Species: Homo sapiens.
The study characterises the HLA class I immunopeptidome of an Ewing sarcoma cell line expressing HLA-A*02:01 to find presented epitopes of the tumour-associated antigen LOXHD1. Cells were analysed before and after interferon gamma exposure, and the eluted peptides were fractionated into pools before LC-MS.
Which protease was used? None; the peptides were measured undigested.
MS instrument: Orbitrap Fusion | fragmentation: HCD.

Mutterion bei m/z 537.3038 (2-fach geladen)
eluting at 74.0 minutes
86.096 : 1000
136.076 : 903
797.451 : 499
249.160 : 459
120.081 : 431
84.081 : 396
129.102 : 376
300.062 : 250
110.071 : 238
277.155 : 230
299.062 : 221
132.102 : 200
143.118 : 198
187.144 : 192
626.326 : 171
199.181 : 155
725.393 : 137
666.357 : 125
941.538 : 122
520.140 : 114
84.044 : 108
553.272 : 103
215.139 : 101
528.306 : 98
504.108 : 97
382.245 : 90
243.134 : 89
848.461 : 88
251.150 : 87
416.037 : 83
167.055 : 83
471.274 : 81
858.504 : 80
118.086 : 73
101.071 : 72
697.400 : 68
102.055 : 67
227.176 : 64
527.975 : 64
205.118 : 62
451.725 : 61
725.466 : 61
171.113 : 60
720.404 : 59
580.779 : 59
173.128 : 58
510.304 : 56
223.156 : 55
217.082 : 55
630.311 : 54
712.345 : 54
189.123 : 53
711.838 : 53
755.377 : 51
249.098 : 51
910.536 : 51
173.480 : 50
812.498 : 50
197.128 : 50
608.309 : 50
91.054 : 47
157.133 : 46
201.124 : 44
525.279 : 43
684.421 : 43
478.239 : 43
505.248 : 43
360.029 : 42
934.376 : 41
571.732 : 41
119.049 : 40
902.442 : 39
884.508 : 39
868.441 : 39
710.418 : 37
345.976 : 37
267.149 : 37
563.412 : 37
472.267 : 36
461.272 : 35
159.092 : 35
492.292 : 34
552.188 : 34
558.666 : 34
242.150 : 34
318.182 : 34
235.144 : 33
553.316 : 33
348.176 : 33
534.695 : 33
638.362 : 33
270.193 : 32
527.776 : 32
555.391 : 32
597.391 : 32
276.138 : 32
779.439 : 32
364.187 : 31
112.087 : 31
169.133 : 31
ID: YLSSIQHLL
Estimated probability: 0.99
Calculated mass: 1072.5917 Da
Matched intensity: 39%
Cleavages seen: 6 of 8
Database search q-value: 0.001
Taxon: Homo sapiens
Residues the ladder does not order: S4-I5, H7-L8
Assigned peaks: {"y1": 132.102, "y3": 382.245, "y4": 510.304, "y6": 710.418, "y7": 797.451, "y8": 910.536, "b2": 277.155, "b3": 364.187, "y2-H2O": 227.176, "y4-H2O": 492.292, "y7-H2O": 779.439, "a2": 249.160, "Q-NH3 immonium": 84.044, "L/I immonium": 86.096, "Q immonium": 101.071, "H immonium": 110.071, "Y immonium": 136.076}